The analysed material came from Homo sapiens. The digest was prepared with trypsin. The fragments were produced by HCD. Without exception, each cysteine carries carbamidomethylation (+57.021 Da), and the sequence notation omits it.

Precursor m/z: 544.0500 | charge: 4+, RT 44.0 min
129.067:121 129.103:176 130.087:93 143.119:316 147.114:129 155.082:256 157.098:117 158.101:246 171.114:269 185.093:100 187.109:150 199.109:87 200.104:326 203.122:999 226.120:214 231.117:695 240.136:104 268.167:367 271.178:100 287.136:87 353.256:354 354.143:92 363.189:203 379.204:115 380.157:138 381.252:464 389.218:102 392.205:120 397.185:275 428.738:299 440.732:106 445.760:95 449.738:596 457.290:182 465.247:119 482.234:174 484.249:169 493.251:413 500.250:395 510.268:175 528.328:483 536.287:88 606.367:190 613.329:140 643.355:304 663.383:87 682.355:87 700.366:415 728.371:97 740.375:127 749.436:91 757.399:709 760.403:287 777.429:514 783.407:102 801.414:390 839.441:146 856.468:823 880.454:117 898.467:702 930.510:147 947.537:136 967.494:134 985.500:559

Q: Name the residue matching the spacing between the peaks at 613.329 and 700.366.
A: The gap comes to 87.037. The residue that fits is serine (S), residue mass 87.032.

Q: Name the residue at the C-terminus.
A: Lysine, K.

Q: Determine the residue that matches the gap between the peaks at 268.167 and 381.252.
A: That is a gap of 113.085, so it matches leucine or isoleucine (L/I) (residue mass 113.084).

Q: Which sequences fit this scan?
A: LPGIPQGNLGAAVSPTSIHTDK [high]

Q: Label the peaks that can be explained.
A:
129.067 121 internal GA
129.103 176 y1-H2O
130.087 93 y1-NH3
143.119 316 internal GI-CO
147.114 129 y1
155.082 256 internal PG
157.098 117 internal SP-CO
158.101 246 ?
171.114 269 internal GI
185.093 100 internal SP
187.109 150 internal VS
199.109 87 internal PT
200.104 326 internal GAA
203.122 999 ?
226.120 214 internal PQ
231.117 695 ?
240.136 104 ?
268.167 367 b3
271.178 100 ?
287.136 87 ?
353.256 354 a4
354.143 92 internal HTD
363.189 203 y3
379.204 115 ?
380.157 138 ?
381.252 464 b4
389.218 102 ?
392.205 120 y7-H2O++
397.185 275 internal PQGN
428.738 299 ?
440.732 106 y8-H2O++
445.760 95 ?
449.738 596 y8++
457.290 182 ?
465.247 119 ?
482.234 174 y4-H2O
484.249 169 y9-H2O++
493.251 413 y9++
500.250 395 y4
510.268 175 internal PQGNL
528.328 483 ?
536.287 88 internal PTSIH
606.367 190 b6
613.329 140 y5
643.355 304 ?
663.383 87 b7
682.355 87 y6-H2O
700.366 415 y6
728.371 97 ?
740.375 127 ?
749.436 91 a8
757.399 709 ?
760.403 287 b8-NH3
777.429 514 b8
783.407 102 y7-H2O
801.414 390 y7
839.441 146 y17-H2O++
856.468 823 ?
880.454 117 y8-H2O
898.467 702 y8
930.510 147 b10-NH3
947.537 136 b10
967.494 134 y9-H2O
985.500 559 y9

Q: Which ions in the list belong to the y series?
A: y1, y3, y4, y5, y6, y7, y8 and y9.

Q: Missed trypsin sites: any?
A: Missed cleavages: none.

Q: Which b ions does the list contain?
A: b3, b4, b6, b7, b8 and b10.

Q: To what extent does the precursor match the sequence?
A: theoretical_mz=544.0457; error=+7.8 ppm.